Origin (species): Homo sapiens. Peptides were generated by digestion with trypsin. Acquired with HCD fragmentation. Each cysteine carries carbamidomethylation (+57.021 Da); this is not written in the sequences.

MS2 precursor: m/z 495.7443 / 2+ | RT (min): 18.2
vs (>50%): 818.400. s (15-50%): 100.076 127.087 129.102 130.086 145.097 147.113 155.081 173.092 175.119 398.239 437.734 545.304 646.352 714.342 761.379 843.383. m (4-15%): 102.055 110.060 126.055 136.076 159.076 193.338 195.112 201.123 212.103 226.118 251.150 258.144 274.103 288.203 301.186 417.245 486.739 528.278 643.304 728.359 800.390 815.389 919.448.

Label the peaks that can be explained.
175.12 (y1 +R); 288.20 (y2 +L); 417.25 (y3 +E); 545.30 (y4 +Q); 646.35 (y5 +T); 761.38 (y6 +D); 818.40 (y7 +G); 919.45 (y8 +T); 173.09 (b2 +AT); 528.28 (y4-NH3); 800.39 (y7-H2O); 155.08 (b2-H2O); 212.10 (b3-H2O); 145.10 (a2); 486.74 (precursor-H2O²⁺); 159.08 (internal TG); 274.10 (internal TGD); 102.06 (imm. E)

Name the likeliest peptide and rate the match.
{"ATGDTQELR": "near certain, 99%"}

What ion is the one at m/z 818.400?
m/z 818.400, ion y7, the last 7 residues (GDTQELR), charge 1+.

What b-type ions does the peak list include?
b2.

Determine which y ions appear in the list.
y1, y2, y3, y4, y5, y6, y7 and y8.